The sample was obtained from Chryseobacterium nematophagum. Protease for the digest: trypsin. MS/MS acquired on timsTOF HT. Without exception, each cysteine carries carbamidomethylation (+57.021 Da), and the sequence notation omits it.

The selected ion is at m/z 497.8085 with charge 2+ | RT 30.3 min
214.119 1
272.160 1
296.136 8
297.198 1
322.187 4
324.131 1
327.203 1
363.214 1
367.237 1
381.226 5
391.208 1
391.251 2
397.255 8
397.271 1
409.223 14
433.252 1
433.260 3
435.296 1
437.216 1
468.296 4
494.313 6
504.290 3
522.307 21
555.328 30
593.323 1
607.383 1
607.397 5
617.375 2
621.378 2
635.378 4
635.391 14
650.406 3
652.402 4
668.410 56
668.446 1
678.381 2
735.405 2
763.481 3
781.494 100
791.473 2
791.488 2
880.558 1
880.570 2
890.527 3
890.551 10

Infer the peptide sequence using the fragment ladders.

With a charge of 2+, the precursor at m/z 497.8085 amounts to 993.602 Da as a neutral molecule.

y series (read from the C-terminus; start 19.018, water plus a proton):
y? 397.255: +378.237 = residues not identified by this step
y? 468.296: +71.041 = A
y? 555.328: +87.032 = S
y? 668.410: +113.082 = L/I
y? 781.494: +113.084 = L/I
y? 880.558: +99.064 = V
From: last y ion; to: whole peptide (MH+); difference: 114.05 = N

b ladder (N-terminus first), start = proton (1.007):
b2 214.119: +213.112 = tentatively G + R, or N + V, order unknown
b3 327.203: +113.084 = L/I
b? 735.405: +408.202 = residues not identified by this step
Mass difference, last b ion to MH+ minus H2O: 241.19 = tentatively K + L/I, order unknown

Joining the ladders at b 735.405 and y 397.255: 137.04 = H

What the steps support is NVLLSAH<241.19>; they leave the rest open. L stands for leucine or isoleucine, which have the same mass.

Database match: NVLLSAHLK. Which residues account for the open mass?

241.19 = LK (calculated 241.179)
Total: 993.597 Da calculated, 993.602 Da from the precursor.

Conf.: 99%
Labelled peaks:
- y3, 397.255
- y4, 468.296
- y5, 555.328
- y6, 668.410
- y7, 781.494
- y7 2+, 391.251
- y8, 880.558
- b2, 214.119
- b3, 327.203
- b7, 735.405
- y6-H2O, 650.406
- y7-H2O, 763.481
- int LSA, 272.160
- int SAH, 296.136
- int AHL, 322.187
- int LSAH, 409.223